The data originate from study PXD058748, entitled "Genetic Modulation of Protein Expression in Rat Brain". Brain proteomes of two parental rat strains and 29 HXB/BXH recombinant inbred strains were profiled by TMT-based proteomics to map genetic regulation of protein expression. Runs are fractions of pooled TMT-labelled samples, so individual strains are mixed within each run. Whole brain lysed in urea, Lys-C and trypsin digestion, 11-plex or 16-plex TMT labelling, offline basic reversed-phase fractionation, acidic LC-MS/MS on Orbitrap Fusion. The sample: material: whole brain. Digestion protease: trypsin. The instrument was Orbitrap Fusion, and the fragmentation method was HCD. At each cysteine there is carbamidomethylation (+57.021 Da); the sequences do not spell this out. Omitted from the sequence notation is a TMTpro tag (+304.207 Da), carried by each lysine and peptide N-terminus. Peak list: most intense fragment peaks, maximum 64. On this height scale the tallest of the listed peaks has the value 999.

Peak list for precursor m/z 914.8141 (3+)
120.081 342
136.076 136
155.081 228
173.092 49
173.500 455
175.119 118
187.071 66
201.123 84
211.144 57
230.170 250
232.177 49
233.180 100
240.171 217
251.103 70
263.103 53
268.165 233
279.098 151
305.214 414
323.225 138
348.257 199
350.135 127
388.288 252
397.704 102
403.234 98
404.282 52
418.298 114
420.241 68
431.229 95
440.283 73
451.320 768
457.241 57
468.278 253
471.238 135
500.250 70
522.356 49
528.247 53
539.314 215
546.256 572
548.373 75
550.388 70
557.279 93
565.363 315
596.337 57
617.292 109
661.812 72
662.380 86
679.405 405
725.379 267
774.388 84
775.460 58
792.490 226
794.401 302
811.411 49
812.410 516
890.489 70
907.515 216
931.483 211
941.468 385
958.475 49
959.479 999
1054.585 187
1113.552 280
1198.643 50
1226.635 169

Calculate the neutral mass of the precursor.
Neutral mass: 2741.420 Da; formula: (m/z − 1.00728) × 3.

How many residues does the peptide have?
Peptide length = 19 residues.

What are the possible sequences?
1. YAGESFPGIYDALFDINNK | high

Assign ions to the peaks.
120.081 immonium F, 136.076 immonium Y, 155.081 int. PG, 187.071 int. GE, 251.103 int. YD-CO, 263.103 int. FD, 268.165 int. PGI, 279.098 int. YD, 305.214 cleaved tag, 350.135 int. YDA, 431.229 int. PGIY, 440.283 a1, 451.320 y1, 468.278 b1, 539.314 b2, 546.256 int. PGIYD, 565.363 y2, 596.337 b3, 617.292 int. PGIYDA, 662.380 y3-NH3, 679.405 y3, 725.379 b4, 775.460 y4-NH3, 792.490 y4, 794.401 b5-H2O, 812.410 b5, 890.489 y5-NH3, 907.515 y5, 931.483 a6, 941.468 b6-H2O, 959.479 b6, 1054.585 y6, 1113.552 b8, 1198.643 a9, 1226.635 b9

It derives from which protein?
Glutamate carboxypeptidase 2 (Folh1, P70627), residues 702 to 720.

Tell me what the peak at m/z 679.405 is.
The signal at m/z 679.405 corresponds to y3, namely the last 3 residues (NNK), charge 1+.

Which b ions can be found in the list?
b1, b2, b3, b4, b5, b6, b8 and b9.

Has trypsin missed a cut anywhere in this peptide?
No missed sites.